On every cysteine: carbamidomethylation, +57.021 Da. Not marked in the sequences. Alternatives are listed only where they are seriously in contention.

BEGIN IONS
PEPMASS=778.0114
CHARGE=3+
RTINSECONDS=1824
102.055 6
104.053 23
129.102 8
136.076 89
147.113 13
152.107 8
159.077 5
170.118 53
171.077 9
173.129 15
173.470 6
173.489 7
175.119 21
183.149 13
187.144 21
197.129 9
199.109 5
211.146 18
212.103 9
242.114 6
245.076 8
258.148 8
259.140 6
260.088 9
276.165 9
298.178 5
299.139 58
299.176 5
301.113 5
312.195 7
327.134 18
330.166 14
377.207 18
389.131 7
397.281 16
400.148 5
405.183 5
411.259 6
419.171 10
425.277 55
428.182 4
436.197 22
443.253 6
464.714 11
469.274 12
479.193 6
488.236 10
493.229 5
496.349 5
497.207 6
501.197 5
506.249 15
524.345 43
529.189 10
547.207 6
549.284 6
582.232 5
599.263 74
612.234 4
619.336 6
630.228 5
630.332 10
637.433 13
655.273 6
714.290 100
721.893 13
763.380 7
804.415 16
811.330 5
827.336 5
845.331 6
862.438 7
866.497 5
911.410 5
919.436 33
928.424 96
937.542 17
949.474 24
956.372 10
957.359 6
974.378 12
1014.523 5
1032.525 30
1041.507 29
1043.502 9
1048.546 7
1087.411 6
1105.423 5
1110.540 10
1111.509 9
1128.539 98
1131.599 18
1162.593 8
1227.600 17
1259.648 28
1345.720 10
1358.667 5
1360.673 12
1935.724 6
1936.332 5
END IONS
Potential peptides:
* YYTSASGDEMVSLK(hib)DYCTR | 0.90
Modified residues: hydroxyisobutyrylation on K14 | Elemental formula: C99H150N24O37S2 | Theoretical neutral mass: 2331.0035 Da | Matched intensity: 51% | Cleavages seen: 13 of 18 | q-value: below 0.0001 | Organism: Mus musculus | Residues the ladder does not order: S4-D8
What each peak is:
  102.055 imm. E
  104.053 imm. M
  136.076 imm. Y
  159.077 internal SA
  175.119 y1
  245.076 internal DE
  259.140 y2-NH3
  260.088 internal SGD
  276.165 y2
  299.139 a2
  327.134 b2
  330.166 internal K(hib)D
  389.131 internal SGDE
  419.171 y3-NH3
  428.182 b3
  436.197 y3
  443.253 internal LK(hib)D
  464.714 y6^2+
  493.229 internal K(hib)DY
  497.207 b4-H2O
  582.232 y4-NH3
  599.263 y4
  655.273 b6-H2O
  714.290 y5
  845.331 b8
  928.424 y6
  956.372 b9-H2O
  974.378 b9
  1041.507 y7
  1087.411 b10-H2O
  1105.423 b10
  1110.540 y8-H2O
  1111.509 y8-NH3
  1128.539 y8
  1227.600 y9

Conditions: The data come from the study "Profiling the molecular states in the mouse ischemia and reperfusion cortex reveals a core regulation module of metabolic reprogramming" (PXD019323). The sample analysed here came from Mus musculus. Proteins were subjected to digestion with trypsin. Acquisition details: instrument Q Exactive Plus, fragmentation HCD.